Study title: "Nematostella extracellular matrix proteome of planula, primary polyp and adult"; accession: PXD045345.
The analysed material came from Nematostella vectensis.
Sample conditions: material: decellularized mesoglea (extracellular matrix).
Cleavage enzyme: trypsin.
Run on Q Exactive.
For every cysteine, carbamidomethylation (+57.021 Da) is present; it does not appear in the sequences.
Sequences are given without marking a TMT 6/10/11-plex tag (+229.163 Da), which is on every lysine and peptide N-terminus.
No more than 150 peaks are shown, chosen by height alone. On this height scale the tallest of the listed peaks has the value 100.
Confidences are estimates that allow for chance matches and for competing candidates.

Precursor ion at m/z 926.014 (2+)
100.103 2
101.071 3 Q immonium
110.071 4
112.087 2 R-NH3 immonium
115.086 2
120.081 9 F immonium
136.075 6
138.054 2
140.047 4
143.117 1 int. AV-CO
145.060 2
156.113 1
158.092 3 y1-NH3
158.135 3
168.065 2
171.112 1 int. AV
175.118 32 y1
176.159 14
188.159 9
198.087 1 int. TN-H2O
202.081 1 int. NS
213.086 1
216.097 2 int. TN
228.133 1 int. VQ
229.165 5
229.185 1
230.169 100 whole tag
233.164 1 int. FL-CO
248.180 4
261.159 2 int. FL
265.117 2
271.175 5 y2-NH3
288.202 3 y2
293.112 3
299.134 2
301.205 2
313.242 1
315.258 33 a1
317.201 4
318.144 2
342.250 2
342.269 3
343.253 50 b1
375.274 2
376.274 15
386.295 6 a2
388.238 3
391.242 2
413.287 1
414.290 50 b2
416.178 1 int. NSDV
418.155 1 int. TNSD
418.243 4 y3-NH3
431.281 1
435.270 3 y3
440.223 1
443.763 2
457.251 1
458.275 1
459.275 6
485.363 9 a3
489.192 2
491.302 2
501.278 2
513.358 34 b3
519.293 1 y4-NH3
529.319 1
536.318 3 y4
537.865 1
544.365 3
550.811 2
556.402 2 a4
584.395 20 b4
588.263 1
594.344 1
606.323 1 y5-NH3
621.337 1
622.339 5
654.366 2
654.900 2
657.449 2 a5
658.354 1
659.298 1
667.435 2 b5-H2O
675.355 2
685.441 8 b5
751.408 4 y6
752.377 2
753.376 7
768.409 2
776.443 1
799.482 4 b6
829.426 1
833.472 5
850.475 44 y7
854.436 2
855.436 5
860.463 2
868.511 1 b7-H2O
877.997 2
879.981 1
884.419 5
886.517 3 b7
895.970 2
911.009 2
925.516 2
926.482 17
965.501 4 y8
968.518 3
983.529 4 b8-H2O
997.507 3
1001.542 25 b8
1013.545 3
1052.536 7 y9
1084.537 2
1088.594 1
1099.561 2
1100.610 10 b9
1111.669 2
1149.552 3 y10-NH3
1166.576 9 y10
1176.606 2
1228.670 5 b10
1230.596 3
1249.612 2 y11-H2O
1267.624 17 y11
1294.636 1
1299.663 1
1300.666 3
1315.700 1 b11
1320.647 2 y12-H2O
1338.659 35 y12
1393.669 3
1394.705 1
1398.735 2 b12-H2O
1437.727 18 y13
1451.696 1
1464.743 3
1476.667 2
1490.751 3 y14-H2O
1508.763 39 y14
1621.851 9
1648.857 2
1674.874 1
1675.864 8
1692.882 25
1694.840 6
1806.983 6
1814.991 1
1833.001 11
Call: IAVATNSDVQSTFLR
Confidence: 0.99
Alternatives: none close
Mods: only the fixed ones | Monoisotopic mass: 1850.0101 Da | Share of listed intensity explained: 67% | Neutral mass: 1850.013 Da